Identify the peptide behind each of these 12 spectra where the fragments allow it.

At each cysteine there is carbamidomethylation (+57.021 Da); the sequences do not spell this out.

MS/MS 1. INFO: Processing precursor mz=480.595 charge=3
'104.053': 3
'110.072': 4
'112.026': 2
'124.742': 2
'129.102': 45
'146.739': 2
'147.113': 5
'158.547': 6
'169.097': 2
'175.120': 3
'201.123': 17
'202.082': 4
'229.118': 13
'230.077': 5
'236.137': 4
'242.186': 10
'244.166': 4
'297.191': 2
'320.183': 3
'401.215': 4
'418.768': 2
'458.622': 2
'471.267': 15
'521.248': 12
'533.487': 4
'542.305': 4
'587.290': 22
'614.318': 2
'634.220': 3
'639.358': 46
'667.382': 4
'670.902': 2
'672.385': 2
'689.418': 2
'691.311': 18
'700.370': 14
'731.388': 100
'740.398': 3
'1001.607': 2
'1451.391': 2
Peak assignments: y1 at 175.120, y4^2 at 236.137, y6^2 at 320.183, b8^2 at 401.215, y4 at 471.267, y5 at 542.305, b6 at 587.290, y6 at 639.358, b7 at 700.370, y7 at 740.398
Rank 1: RSATNGLTPAPQAR (prob. 90%)

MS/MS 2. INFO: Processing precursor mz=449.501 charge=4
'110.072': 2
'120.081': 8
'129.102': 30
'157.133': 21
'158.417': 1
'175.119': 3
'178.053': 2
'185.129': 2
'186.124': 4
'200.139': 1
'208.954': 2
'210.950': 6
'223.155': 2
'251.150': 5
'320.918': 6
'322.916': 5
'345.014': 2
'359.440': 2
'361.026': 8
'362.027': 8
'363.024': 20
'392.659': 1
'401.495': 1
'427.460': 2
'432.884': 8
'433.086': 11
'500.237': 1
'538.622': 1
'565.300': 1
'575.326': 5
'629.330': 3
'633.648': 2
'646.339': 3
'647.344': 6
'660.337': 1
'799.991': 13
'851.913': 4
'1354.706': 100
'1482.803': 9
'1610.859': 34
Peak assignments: a2 at 157.133, y1 at 175.119, b2 at 185.129, int(AK) at 200.139, y9^2 at 565.300, y10^2 at 629.330, y11 at 1354.706, y12 at 1482.803, y14 at 1610.859
Rank 1: ALGAKPQINAEEEIRR (prob. 90%)

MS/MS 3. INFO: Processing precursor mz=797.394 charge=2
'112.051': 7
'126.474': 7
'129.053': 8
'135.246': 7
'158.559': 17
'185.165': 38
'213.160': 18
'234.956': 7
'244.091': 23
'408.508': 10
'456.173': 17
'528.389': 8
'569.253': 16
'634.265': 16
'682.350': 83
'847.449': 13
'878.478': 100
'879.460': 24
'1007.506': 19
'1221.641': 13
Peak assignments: b2 at 244.091, b4-H2O at 456.173, b5-H2O at 569.253, y5 at 682.350, y7 at 878.478, y8 at 1007.506, y10 at 1221.641
Rank 1: NEETLEPVPYFQK (prob. 90%)

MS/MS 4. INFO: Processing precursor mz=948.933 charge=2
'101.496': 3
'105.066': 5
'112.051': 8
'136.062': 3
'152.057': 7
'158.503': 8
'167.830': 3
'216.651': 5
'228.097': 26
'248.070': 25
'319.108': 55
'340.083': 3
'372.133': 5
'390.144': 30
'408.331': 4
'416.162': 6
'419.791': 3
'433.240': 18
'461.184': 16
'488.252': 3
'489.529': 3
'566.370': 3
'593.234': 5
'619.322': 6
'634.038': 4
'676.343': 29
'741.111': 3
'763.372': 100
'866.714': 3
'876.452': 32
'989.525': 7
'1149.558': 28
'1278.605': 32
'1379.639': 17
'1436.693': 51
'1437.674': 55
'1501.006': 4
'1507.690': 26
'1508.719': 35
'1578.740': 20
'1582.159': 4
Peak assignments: b2 at 248.070, b3 at 319.108, b7 at 763.372, b12 at 1278.605, y14 at 1578.740
Rank 1: SCAFLIADGVM[Oxidation]PSNENR (prob. 85%); else anything else (prob. 15%)

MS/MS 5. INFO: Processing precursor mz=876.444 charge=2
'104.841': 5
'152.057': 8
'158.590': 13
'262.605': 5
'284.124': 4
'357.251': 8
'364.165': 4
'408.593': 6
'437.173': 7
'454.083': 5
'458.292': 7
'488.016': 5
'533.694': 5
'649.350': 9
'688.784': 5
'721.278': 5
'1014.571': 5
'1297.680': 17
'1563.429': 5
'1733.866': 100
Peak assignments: y3 at 357.251, b4-H2O at 437.173, y4 at 458.292, y12^2 at 649.350, b7-NH3 at 721.278, y9 at 1014.571, y12 at 1297.680
Rank 1: QPNDPGEITNEVTPIK (prob. 90%)

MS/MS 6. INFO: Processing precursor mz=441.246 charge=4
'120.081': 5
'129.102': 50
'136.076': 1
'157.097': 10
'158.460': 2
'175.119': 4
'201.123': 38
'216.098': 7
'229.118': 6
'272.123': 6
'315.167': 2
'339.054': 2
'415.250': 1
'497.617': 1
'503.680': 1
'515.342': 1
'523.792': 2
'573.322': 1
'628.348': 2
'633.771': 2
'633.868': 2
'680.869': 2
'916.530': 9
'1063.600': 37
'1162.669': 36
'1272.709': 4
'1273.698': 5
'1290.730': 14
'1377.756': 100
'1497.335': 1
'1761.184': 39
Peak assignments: imm F at 120.081, a2 at 129.102, b2 at 157.097, y1 at 175.119, int(IS) at 201.123, int(SQ) at 216.098, int(DI) at 229.118, b3 at 272.123, int(SQV) at 315.167, y7^2 at 415.250, y13^3 at 497.617, y4 at 515.342, y9-NH3^2 at 523.792, y10-NH3^2 at 573.322, b13^2 at 680.869, y8 at 916.530, y9 at 1063.600, y10 at 1162.669, y11-H2O at 1272.709, y11-NH3 at 1273.698, y11 at 1290.730, y12 at 1377.756
Rank 1: GVDISQVFSAKDIARR (prob. 99%)

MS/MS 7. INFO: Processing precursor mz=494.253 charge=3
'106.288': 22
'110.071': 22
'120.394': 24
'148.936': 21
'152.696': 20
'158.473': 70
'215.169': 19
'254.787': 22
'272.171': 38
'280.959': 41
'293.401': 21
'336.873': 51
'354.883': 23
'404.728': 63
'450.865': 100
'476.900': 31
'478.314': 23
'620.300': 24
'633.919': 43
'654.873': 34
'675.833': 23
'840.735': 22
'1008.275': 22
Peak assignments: imm H at 110.071, y6^2 at 404.728, y10^2 at 620.300, y11-NH3^2 at 675.833
Rank 1: IQANMDPKHRDR (prob. 60%); else anything else (prob. 40%)

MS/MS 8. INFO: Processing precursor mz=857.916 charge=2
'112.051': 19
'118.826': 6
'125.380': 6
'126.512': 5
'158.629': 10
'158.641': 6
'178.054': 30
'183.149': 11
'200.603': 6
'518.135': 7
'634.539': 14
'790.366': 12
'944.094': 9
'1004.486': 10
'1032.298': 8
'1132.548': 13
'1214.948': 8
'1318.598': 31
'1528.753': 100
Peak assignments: y7 at 790.366, y9 at 1004.486, y10 at 1132.548, y12 at 1318.598, y14 at 1528.753
Rank 1: GEPIDAQTLQAEESAR (prob. 90%)

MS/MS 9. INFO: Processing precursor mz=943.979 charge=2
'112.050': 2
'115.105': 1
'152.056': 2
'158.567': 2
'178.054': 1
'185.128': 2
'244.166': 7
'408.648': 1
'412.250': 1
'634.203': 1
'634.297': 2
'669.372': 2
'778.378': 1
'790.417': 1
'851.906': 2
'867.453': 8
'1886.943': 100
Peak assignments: b2 at 185.128, y2 at 244.166, y4 at 412.250, y15^2 at 778.378, y16^2 at 851.906, y8 at 867.453, prec at 1886.943
Rank 1: ALFSGGEETKPTEQPAPK (prob. 90%)

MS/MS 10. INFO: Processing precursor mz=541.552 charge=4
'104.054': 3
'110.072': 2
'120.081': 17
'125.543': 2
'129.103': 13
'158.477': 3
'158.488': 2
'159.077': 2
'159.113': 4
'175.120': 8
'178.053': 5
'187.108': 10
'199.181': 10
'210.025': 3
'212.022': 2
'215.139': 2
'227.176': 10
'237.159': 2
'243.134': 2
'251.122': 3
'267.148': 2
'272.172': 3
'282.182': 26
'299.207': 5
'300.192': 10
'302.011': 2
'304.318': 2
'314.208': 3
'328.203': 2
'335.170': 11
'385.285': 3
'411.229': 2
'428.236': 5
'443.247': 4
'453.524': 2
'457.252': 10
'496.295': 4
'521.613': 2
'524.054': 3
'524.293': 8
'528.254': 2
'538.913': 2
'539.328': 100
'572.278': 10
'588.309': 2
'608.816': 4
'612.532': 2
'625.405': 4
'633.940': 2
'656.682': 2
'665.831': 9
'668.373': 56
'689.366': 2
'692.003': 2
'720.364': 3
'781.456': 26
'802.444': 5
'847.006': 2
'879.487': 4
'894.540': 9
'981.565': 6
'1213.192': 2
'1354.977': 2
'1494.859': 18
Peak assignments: y1 at 175.120, a2 at 199.181, b2 at 227.176, y2 at 272.172, y6^2 at 335.170, y4 at 457.252, y5 at 572.278, b5 at 625.405, y15^2 at 720.364, b15 at 1494.859
Rank 1: IIRELVTAAKLGGGDPDANPR (prob. 90%)

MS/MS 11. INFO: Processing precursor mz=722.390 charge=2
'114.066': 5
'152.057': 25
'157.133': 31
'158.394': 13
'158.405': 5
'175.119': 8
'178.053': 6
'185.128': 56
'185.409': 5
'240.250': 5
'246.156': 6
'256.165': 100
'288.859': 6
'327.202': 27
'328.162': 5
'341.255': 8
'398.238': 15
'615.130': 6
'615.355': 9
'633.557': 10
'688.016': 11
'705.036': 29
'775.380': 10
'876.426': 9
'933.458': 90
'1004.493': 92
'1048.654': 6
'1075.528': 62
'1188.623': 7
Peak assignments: a2 at 157.133, y1 at 175.119, b2 at 185.128, y2 at 246.156, b3 at 256.165, int(ALAA) at 327.202, y5 at 615.355, y6 at 775.380, y7 at 876.426, y8 at 933.458, y9 at 1004.493, y10 at 1075.528, y11 at 1188.623
Rank 1: AIALAAGTCQQLAR (prob. 99%)

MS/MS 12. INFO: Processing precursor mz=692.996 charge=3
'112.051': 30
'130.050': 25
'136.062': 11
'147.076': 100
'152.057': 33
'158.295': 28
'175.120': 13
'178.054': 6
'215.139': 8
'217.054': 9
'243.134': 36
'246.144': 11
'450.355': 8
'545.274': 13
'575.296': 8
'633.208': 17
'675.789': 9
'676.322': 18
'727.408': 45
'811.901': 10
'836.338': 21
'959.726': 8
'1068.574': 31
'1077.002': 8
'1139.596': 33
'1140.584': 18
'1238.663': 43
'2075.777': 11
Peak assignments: y1 at 175.120, y5 at 545.274, y12^2 at 675.789, y6 at 676.322, b7 at 727.408, y7 at 836.338
Rank 1: SGARIEIPGCSLCMGNQAR (prob. 90%)

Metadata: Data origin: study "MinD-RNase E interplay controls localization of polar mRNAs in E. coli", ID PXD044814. Organism of origin: Escherichia coli. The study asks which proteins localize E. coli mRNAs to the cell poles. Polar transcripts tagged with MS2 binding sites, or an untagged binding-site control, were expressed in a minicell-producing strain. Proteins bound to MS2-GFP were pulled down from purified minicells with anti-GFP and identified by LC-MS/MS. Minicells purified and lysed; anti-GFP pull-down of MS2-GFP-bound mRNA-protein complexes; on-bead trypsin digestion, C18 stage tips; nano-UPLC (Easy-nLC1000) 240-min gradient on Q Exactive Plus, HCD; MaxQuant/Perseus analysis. Digestion enzyme: trypsin. Recorded on Q Exactive Plus. Peaks come from MaxQuant's processed lists, in which most multiply charged fragments are given as 1+.